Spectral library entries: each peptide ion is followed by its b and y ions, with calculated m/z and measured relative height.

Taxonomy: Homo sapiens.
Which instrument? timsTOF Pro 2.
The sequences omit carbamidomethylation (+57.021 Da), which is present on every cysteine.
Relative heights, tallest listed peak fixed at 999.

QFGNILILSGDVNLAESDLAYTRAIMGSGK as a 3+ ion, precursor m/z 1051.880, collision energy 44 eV
276.134 Th, 479 "b2"
410.229 Th, 579 "y8(2+)"
447.199 Th, 795 "b4"
460.753 Th, 905 "y9(2+)"
479.228 Th, 596 "y5"
560.283 Th, 508 "b5"
663.349 Th, 374 "y7"
673.367 Th, 467 "b6"
691.858 Th, 999 "y13(2+)"
735.375 Th, 625 "y14(2+)"
786.451 Th, 327 "b7"
799.896 Th, 795 "y15(2+)"
835.414 Th, 269 "y16(2+)"
899.535 Th, 456 "b8"
986.567 Th, 450 "b9"
998.512 Th, 689 "y19(2+)"
1043.588 Th, 450 "b10"
1056.026 Th, 555 "y20(2+)"
1084.536 Th, 561 "y21(2+)"
1128.052 Th, 461 "y22(2+)"
1158.615 Th, 181 "b11"
1184.594 Th, 549 "y23(2+)"
1241.136 Th, 456 "y24(2+)"
1267.683 Th, 210 "y12"
1281.664 Th, 526 "b24(2+)"
1297.678 Th, 374 "y25(2+)"
1354.220 Th, 508 "y26(2+)"
1439.753 Th, 485 "y28(2+)"
1513.287 Th, 374 "y29(2+)"
1669.821 Th, 53 "y16"

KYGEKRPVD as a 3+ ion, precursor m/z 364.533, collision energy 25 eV
330.166 Th, 470 "y3"
400.717 Th, 758 "y7(2+)"
482.248 Th, 731 "y8(2+)"
486.267 Th, 999 "y4"
606.325 Th, 568 "b5"
614.362 Th, 692 "y5"
800.426 Th, 718 "y7"

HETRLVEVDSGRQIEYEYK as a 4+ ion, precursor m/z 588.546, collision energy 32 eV
262.632 Th, 325 "b4(2+)"
267.109 Th, 311 "b2"
310.176 Th, 843 "y2"
319.174 Th, 233 "b5(2+)"
368.156 Th, 171 "b3"
368.709 Th, 380 "b6(2+)"
433.230 Th, 263 "b7(2+)"
439.219 Th, 181 "y3"
482.764 Th, 610 "b8(2+)"
540.278 Th, 245 "b9(2+)"
583.794 Th, 416 "b10(2+)"
602.282 Th, 464 "y4"
636.815 Th, 807 "y10(2+)"
637.342 Th, 103 "b5"
690.355 Th, 185 "b12(2+)"
694.328 Th, 425 "y11(2+)"
731.325 Th, 235 "y5"
736.410 Th, 190 "b6"
743.862 Th, 341 "y12(2+)"
754.384 Th, 304 "b13(2+)"
808.384 Th, 183 "y13(2+)"
810.926 Th, 176 "b14(2+)"
844.409 Th, 245 "y6"
857.918 Th, 178 "y14(2+)"
865.453 Th, 224 "b7"
875.448 Th, 999 "b15(2+)"
914.460 Th, 165 "y15(2+)"
956.979 Th, 690 "b16(2+)"
964.521 Th, 133 "b8"
972.467 Th, 105 "y7"
1021.500 Th, 373 "b17(2+)"
1079.548 Th, 107 "b9"
1128.568 Th, 114 "y8"
1223.601 Th, 245 "b11"

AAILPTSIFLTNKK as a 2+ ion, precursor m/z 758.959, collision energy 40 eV
256.166 Th, 570 "b3"
275.208 Th, 156 "y2"
369.250 Th, 273 "b4"
389.251 Th, 310 "y3"
466.302 Th, 269 "b5"
490.298 Th, 292 "y4"
567.350 Th, 175 "b6"
603.382 Th, 226 "y5"
654.382 Th, 217 "b7"
750.451 Th, 394 "y6"
767.466 Th, 131 "b8"
863.535 Th, 215 "y7"
914.535 Th, 63 "b9"
950.567 Th, 420 "y8"
1027.619 Th, 324 "b10"
1051.615 Th, 689 "y9"
1148.667 Th, 999 "y10"
1261.751 Th, 236 "y11"
1374.836 Th, 189 "y12"

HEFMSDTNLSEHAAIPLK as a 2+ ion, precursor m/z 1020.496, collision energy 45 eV
260.197 Th, 785 "y2"
267.109 Th, 856 "b2"
357.250 Th, 865 "y3"
414.177 Th, 999 "b3"
470.334 Th, 98 "y4"
962.367 Th, 696 "b8"
1293.716 Th, 598 "y12"
1408.743 Th, 580 "y13"
1683.743 Th, 526 "b15"

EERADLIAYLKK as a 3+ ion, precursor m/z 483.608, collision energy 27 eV
275.208 Th, 223 "y2"
311.700 Th, 480 "y5(2+)"
388.292 Th, 601 "y3"
415.194 Th, 195 "b3"
486.231 Th, 284 "b4"
551.355 Th, 492 "y4"
601.258 Th, 999 "b5"
622.392 Th, 987 "y5"
660.388 Th, 232 "y11(2+)"
714.342 Th, 781 "b6"
735.476 Th, 272 "y6"
827.426 Th, 344 "b7"
898.463 Th, 280 "b8"
1061.526 Th, 171 "b9"

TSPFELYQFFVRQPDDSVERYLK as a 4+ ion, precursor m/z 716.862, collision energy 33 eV
562.783 Th, 385 "y9(2+)"
579.361 Th, 468 "y4"
675.338 Th, 328 "y11(2+)"
708.404 Th, 614 "y5"
753.389 Th, 343 "y12(2+)"
758.385 Th, 182 "b12(2+)"
807.472 Th, 541 "y6"
876.457 Th, 942 "y14(2+)"
894.504 Th, 567 "y7"
949.992 Th, 442 "y15(2+)"
1014.021 Th, 999 "y16(2+)"
1095.553 Th, 510 "y17(2+)"
1290.150 Th, 276 "y20(2+)"